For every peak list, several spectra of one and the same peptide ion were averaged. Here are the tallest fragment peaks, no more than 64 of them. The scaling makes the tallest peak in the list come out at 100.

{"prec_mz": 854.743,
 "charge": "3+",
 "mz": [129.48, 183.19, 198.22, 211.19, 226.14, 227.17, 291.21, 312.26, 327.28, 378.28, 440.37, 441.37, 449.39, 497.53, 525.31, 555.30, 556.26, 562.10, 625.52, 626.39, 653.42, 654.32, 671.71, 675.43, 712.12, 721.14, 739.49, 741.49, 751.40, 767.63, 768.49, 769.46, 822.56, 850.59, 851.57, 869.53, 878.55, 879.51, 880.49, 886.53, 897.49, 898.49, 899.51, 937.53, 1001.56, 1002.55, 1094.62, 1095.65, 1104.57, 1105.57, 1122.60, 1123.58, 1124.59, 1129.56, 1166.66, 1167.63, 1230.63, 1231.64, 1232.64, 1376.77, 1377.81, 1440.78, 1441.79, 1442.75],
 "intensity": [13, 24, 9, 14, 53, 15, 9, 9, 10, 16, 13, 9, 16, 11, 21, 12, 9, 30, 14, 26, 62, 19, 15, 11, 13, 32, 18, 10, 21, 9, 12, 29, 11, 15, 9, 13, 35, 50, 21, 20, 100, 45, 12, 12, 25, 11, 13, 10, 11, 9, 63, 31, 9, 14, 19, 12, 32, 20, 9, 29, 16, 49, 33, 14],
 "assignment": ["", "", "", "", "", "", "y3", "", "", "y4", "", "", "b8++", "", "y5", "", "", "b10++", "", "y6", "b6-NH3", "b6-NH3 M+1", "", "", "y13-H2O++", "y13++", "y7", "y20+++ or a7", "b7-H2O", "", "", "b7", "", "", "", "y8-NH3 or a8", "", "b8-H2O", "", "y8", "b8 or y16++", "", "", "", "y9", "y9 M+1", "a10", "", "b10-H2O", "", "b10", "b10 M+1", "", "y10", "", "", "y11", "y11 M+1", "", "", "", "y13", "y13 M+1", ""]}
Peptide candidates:
1. EDPDRGVQPQPLTQDFLTM(ox)SSGK | 99%
Monoisotopic mass: 2561.2068 Da; Intensity explained: 59%; Cleavages seen: 12 of 22; Order not shown by the fragments: E1-V7, P9-Q10, P11-L12, S21-K23

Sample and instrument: The sample analysed here came from Zea mays. Ion dissociation was performed by HCD. Expect fragment mass errors of up to 0.5 m/z.